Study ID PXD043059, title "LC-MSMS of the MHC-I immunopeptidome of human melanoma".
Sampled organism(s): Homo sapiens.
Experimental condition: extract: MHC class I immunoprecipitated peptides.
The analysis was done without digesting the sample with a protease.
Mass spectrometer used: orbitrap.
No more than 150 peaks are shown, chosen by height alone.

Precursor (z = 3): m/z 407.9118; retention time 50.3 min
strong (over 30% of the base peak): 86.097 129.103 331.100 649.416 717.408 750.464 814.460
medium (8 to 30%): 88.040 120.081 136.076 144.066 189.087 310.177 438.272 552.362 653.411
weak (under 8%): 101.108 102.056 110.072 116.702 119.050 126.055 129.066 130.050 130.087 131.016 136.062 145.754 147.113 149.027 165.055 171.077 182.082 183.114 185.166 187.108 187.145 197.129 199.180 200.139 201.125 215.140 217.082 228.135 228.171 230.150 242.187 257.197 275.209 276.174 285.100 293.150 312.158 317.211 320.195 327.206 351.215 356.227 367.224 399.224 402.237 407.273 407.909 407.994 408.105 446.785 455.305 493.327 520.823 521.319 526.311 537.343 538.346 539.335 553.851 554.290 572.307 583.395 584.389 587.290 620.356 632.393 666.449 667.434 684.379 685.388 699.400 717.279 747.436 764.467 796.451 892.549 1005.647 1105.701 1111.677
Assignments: y1 +Y at 182.08, y2 +K at 310.18, y3 +K at 438.27, y4 +V at 537.34, y6 +NL at 764.47, y7²⁺ +K at 446.79, y8 +I at 1005.65, y9²⁺ +T at 553.85, b2 +DT at 217.08, b5 +IKN at 572.31, b6 +L at 685.39, b9²⁺ +VKK at 520.82, y2-NH3 at 293.15, y6-NH3 at 747.44, b3-H2O at 312.16, b5-H2O at 554.29, a1 at 88.04, a2 at 189.09, parent-NH3³⁺ at 402.24, parent³⁺ at 407.91, NLV internal at 327.21, IKN internal at 356.23, immonium L/I at 86.10, immonium K at 101.11, immonium Y at 136.08, y4 13C at 538.35
Possible sequences:
1. DTIKNLVKKY [99%]
Modifications: none | Formula: C56H96N14O16 | Monoisotopic mass: 1220.7129 Da | Precursor mass error: +0.6 ppm | Bonds covered: 9 of 9 | Protein match: Endoplasmin (HSP90B1, P14625) | Location: 262-271 | Neutral mass: 1220.714 Da | Stretches of unproven order: none